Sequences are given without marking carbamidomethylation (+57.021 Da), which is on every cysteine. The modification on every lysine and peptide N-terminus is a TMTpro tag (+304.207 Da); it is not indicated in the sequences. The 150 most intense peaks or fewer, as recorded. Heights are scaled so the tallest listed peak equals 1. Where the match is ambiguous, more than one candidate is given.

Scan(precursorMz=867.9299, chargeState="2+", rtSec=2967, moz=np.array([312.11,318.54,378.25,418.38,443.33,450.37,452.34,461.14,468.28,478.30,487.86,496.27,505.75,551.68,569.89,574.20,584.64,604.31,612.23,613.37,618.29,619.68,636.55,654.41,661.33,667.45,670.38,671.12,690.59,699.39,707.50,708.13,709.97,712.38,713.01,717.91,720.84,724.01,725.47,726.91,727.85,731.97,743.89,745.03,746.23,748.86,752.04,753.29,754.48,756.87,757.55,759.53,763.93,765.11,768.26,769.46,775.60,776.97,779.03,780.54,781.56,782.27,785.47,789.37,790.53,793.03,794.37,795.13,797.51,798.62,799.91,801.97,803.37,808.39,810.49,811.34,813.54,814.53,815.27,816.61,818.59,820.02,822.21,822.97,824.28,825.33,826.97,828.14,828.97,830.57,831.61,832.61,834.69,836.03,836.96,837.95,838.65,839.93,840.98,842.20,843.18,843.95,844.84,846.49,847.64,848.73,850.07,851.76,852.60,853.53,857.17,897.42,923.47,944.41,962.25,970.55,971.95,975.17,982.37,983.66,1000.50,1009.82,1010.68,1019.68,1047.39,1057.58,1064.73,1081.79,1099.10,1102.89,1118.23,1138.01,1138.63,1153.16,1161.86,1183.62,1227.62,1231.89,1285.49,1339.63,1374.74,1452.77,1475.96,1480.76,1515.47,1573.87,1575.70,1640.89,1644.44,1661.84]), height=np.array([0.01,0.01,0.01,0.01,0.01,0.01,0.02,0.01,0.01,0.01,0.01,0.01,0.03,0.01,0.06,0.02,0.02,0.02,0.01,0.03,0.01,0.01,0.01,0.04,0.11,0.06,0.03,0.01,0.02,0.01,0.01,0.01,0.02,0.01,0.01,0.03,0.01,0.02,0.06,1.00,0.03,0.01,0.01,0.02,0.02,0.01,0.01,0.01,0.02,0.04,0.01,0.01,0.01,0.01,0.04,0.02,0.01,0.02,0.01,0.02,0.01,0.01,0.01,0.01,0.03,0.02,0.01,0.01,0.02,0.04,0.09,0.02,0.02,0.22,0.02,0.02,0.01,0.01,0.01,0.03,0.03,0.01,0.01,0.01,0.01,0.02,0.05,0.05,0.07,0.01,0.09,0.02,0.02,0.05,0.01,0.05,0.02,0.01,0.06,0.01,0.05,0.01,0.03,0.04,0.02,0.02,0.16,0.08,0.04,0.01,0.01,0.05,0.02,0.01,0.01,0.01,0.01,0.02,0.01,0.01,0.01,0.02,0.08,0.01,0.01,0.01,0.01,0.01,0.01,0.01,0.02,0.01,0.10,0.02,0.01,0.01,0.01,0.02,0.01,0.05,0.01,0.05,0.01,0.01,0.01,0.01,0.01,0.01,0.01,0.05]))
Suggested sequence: M(+15.99)TTNEIQSNIYT
Assignment confidence: 90%
Lower-ranked matches: nothing close
Monoisotopic mass: 1733.8467 Da; Precursor error: -0.8 ppm; Bond coverage: 8 of 11; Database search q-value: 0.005; Protein match: Proteasome assembly chaperone 1 (PSMG1, O95456); Species: Homo sapiens; Cleavage: one end was not made by the enzyme; Order taken from the database: S8-N9, Y11-T12
Fragment assignments: 725.47 [y6], 838.65 [y7], 452.34 [b1], 654.41 [b3], 768.26 [b4], 897.42 [b5], 1010.68 [b6], 1138.63 [b7], 1339.63 [b9], 1452.77 [b10], 769.46 [b4 13C]

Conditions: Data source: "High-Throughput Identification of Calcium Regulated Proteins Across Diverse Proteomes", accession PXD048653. Sample source (organism): Homo sapiens. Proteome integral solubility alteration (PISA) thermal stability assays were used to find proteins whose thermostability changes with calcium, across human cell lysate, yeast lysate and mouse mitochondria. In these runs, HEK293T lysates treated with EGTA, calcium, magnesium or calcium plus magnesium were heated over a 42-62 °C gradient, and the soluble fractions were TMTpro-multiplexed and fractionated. Recorded for this sample: strain: HEK293T; material: cell lysate, soluble fraction after heating; treatment: thermal gradient 42-62 °C (PISA); fraction: 2. Protease used: trypsin. How were the spectra acquired? On Orbitrap Eclipse, using CID. Expect fragment mass errors of up to 0.5 m/z.